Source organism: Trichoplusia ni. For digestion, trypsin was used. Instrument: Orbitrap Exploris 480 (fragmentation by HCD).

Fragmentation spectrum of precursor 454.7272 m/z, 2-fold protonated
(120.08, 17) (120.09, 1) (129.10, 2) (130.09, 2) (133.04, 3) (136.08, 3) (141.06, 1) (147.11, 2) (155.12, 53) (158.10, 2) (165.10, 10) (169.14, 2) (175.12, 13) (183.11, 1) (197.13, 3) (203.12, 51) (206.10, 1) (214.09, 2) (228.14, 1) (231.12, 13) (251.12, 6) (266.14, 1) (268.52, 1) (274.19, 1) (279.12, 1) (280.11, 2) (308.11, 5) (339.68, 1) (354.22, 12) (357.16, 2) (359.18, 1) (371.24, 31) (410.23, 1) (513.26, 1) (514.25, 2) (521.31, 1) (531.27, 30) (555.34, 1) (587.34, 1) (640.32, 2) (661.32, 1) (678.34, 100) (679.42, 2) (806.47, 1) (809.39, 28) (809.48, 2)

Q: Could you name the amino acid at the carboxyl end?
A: Arginine (R).

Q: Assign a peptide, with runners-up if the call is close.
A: VMFC[Carbamidomethyl]PVR
Est. probability: 99%
Runners-up: none found

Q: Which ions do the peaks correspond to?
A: [(120.08, "imm. F"), (133.04, "imm. C(cam)"), (169.14, "internal PV-CO"), (175.12, "y1"), (197.13, "internal PV"), (203.12, "a2"), (231.12, "b2"), (251.12, "internal MF-CO"), (266.14, "y4²⁺"), (274.19, "y2"), (279.12, "internal MF"), (280.11, "internal FC[Carbamidomethyl]-CO"), (308.11, "internal FC[Carbamidomethyl]"), (339.68, "y5²⁺"), (354.22, "y3-NH3"), (357.16, "internal C[Carbamidomethyl]PV"), (371.24, "y3"), (513.26, "y4-H2O"), (514.25, "y4-NH3"), (531.27, "y4"), (661.32, "y5-NH3"), (678.34, "y5"), (809.39, "y6")]

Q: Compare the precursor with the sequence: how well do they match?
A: We calculate m/z 454.7277, so the error is -1.1 ppm.

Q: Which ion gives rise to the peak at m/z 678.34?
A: Peak m/z 678.34 -> y5: the last 5 residues (FCPVR), charge 1+.

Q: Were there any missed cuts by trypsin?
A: The peptide contains none.